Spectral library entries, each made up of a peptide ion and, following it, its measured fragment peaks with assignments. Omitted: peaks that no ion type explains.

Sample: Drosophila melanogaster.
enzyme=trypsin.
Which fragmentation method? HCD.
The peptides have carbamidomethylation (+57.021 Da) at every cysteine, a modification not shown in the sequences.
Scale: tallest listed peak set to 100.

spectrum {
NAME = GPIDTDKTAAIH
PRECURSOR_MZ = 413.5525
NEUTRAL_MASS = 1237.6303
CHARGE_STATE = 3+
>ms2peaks
110.072[65] imm H
127.087[54] a2
155.082[39] b2
156.078[100] y1
226.120[10] internal-TAA-H2O
244.130[9] internal-TAA
251.152[17] y2-H2O
269.162[9] y2
411.237[12] y4
486.245[8] y9^2+
512.286[13] y5
}
Confidence: confident

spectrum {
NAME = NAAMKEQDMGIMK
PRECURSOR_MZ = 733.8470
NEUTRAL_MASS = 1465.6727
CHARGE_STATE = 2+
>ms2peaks
104.054[31] imm M
129.103[100] y1-H2O
130.087[24] y1-NH3
147.114[62] y1
158.093[28] a2
186.088[68] b2
229.130[17] a3
257.126[75] b3
260.143[23] y2-H2O
278.155[71] y2
448.259[20] y4
579.301[36] y5
822.386[13] y7
933.424[19] y8-H2O
951.431[57] y8
1076.451[20] b10
1079.528[41] y9
1210.563[30] y10
1281.608[13] y11
}
Confidence: confident

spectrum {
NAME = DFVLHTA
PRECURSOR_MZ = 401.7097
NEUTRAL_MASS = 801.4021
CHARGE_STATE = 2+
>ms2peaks
110.072[19] imm H
120.081[55] imm F
235.109[100] a2
239.115[9] internal-HT
245.093[3] b2-H2O
251.151[25] internal-LH
263.104[15] b2
310.152[21] y3-H2O
328.163[20] y3
350.220[21] internal-VLH
352.199[4] internal-LHT
423.236[14] y4-H2O
441.247[11] y4
451.267[5] internal-VLHT
522.306[12] y5-H2O
540.316[15] y5
}
Confidence: fairly confident

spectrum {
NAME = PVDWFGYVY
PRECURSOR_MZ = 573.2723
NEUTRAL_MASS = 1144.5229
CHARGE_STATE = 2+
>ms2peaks
120.081[71] imm F
136.076[100] imm Y
159.092[6] imm W
169.135[8] a2
182.082[63] y1
197.129[6] b2
281.150[10] y2
312.156[23] b3
391.178[9] internal-WFG
470.242[10] a4
498.235[10] b4
702.328[7] b6
865.389[7] b7
}
Confidence: confident

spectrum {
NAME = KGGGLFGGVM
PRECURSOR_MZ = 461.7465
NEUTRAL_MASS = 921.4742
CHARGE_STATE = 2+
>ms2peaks
104.054[51] imm M
120.081[87] imm F
150.059[100] y1
169.098[10] b2-NH3
249.125[7] y2
385.256[9] a5
413.252[12] b5
560.320[19] b6
617.341[9] b7
656.356[13] b8-H2O
674.364[59] b8
745.436[25] a9
755.424[9] b9-H2O
773.431[38] b9
}
Confidence: confident